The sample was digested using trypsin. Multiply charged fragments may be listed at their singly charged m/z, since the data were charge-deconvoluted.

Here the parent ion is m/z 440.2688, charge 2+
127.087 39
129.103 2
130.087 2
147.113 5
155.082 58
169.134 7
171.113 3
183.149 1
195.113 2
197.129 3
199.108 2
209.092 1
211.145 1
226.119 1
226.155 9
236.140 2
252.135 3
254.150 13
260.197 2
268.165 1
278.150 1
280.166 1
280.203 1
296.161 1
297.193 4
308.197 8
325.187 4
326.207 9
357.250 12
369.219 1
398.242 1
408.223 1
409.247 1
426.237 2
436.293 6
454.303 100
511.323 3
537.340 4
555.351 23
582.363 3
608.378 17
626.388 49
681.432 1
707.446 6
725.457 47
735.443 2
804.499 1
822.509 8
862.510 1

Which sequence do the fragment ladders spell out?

The precursor m/z of 440.2688 at charge 2+ translates to a neutral mass of 878.523 Da.

Starting from water plus a proton (19.018), the y series reads from the C-terminus:
y1 147.113: +128.095 = K
y2 260.197: +113.084 = L/I
y3 357.250: +97.053 = P
y4 454.303: +97.053 = P
y5 555.351: +101.048 = T
y6 626.388: +71.037 = A
y7 725.457: +99.069 = V
y8 822.509: +97.052 = P
Mass difference, last y ion to MH+: 57.02 = G

b ions in order from the N-terminus, measured from a proton (1.007):
b2 155.082: +154.075 = possibly G + P (order not shown)
b3 254.150: +99.068 = V
b4 325.187: +71.037 = A
b5 426.237: +101.050 = T

We match the spectrum to GPVATPPIK, calculated mass 878.523 Da. The steps do not tell L from I, so the letters chosen there are not shown by the ladders.

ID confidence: very high, 99%
Fragment ions: 127.087 is a2; 129.103 is y1-H2O; 130.087 is y1-NH3; 147.113 is y1; 155.082 is b2; 169.134 is PV-CO internal; 171.113 is VA internal; 183.149 is PI-CO internal; 195.113 is PP internal; 197.129 is PV internal; 199.108 is TP internal; 211.145 is PI internal; 226.155 is a3; 236.140 is b3-H2O; 254.150 is b3; 260.197 is y2; 268.165 is PVA internal; 278.150 is TPP-H2O internal; 296.161 is TPP internal; 297.193 is a4; 308.197 is PPI internal; 325.187 is b4; 357.250 is y3; 398.242 is a5; 408.223 is b5-H2O; 409.247 is TPPI internal; 426.237 is b5; 436.293 is y4-H2O; 454.303 is y4; 537.340 is y5-H2O; 555.351 is y5; 608.378 is y6-H2O; 626.388 is y6; 707.446 is y7-H2O; 725.457 is y7; 804.499 is y8-H2O; 822.509 is y8